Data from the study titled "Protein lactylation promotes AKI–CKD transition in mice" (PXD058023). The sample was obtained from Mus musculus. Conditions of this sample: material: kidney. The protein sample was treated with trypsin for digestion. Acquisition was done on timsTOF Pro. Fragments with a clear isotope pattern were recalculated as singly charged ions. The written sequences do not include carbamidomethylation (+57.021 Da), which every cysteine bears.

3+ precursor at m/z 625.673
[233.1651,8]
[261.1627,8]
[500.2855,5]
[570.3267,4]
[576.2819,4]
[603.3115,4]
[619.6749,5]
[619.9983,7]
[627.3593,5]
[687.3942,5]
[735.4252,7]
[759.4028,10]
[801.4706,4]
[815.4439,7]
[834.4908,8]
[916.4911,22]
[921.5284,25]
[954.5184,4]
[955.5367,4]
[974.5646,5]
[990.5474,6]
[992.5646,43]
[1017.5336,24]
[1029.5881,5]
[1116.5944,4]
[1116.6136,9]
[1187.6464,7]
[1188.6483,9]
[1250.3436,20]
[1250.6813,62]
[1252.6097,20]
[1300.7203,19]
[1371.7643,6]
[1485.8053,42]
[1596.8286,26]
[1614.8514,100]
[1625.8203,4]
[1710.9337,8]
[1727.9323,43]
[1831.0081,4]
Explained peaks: 815.4439 is y6, 916.4911 is y7, 1017.5336 is y8, 1116.6136 is y9, 1187.6464 is y10, 1300.7203 is y11, 1371.7643 is y12, 1485.8053 is y13, 1614.8514 is y14, 1727.9323 is y15, 261.1627 is b2, 759.4028 is b7, 1596.8286 is y14-H2O, 233.1651 is a2, 619.6749 is precursor-H2O+++, 619.9983 is precursor-NH3+++, 1188.6483 is y10 iso1
What it could be:
1) FLENALAVTTK[+86.0368]YHGPK - 0.85
Mods: hydroxyisobutyrylation on K11
Chemical formula: C87H135N21O25
Share of listed intensity explained: 57%
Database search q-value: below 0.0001
Precursor neutral mass: 1873.997 Da